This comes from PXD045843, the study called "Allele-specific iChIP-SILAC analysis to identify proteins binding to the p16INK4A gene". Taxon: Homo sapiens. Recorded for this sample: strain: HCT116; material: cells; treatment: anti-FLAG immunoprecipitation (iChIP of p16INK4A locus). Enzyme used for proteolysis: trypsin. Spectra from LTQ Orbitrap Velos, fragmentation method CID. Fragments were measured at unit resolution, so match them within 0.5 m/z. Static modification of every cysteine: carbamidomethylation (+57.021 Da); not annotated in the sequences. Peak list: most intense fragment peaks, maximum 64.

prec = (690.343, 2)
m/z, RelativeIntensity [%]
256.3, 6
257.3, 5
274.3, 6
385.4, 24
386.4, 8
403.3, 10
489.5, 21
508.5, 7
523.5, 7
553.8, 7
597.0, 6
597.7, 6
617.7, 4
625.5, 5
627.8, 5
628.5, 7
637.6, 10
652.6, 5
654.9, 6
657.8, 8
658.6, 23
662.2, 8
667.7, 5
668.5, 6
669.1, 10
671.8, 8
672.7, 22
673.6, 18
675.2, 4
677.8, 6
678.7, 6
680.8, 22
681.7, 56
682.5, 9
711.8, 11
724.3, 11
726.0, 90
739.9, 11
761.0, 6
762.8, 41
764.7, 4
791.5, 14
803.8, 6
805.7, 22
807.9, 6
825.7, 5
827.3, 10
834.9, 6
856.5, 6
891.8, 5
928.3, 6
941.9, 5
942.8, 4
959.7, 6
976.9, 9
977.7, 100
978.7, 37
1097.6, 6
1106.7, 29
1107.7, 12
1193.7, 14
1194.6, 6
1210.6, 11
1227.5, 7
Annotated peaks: 508.5 is y4, 637.6 is y5 +E, 977.7 is y8 +PNE, 489.5 is y8++, 1106.7 is y9 +E, 1193.7 is y10 +S, 274.3 is b2 +WS, 403.3 is b3 +E, 959.7 is y8-H2O, 256.3 is b2-H2O, 385.4 is b3-H2O, 1097.6 is b9-NH3, 1210.6 is b10-NH3, 681.7 is precursor-H2O++, 386.4 is b3-H2O 13C, 978.7 is y8 13C, 1107.7 is y9 13C, 1194.6 is y10 13C
Putative IDs:
1) WSEPNEEELIK[+6.0201] (0.99)
Modifications: a heavy SILAC label on K11; Monoisotopic mass: 1378.6712 Da; Share of listed intensity explained: 42%; Bonds covered: 5 of 10; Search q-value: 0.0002; Source protein: Flap endonuclease 1 (FEN1, P39748); Location: 298-308; Precursor neutral mass: 1378.671 Da